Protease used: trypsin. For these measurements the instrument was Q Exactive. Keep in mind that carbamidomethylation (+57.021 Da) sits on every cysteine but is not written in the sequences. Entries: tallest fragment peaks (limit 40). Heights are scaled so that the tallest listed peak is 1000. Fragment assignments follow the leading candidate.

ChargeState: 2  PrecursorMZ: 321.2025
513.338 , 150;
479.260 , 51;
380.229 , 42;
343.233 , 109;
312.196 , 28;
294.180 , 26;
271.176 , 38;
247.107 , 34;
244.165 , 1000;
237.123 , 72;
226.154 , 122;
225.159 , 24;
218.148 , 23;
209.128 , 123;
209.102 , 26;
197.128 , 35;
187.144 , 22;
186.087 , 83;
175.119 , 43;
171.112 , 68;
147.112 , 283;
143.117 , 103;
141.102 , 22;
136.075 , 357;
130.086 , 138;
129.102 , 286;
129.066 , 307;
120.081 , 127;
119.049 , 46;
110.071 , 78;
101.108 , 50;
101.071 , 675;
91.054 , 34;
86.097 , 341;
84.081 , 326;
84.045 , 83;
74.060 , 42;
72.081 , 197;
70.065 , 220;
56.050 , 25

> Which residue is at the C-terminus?
It is lysine (K).

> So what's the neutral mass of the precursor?
Using (m/z − 1.00728) × 2, the mass is 640.390 Da.

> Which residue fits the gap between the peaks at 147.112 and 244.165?
Observed difference: 97.053. Matching residue: proline (P). Residue mass: 97.053.

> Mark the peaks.
70.065: immonium P; 72.081: immonium V; 84.081: immonium K-NH3; 86.097: immonium L/I; 101.071: a2; 101.108: immonium K; 129.066: b2; 129.102: y1-H2O; 130.086: y1-NH3; 143.117: int GL-CO; 147.112: y1; 171.112: int GL; 186.087: b3; 197.128: int VP; 226.154: y2-H2O; 244.165: y2; 312.196: precursor-H2O 2+; 343.233: y3; 380.229: b5-H2O; 513.338: y5

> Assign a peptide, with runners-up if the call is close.
1) GAGLVPK (prob. 98%)

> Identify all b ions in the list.
b2 and b3.

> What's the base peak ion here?
The identity of the m/z 244.165 peak is y2: the last 2 residues (PK), charge 1+.

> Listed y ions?
y1, y2, y3 and y5.

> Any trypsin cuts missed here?
Missed sites: 0.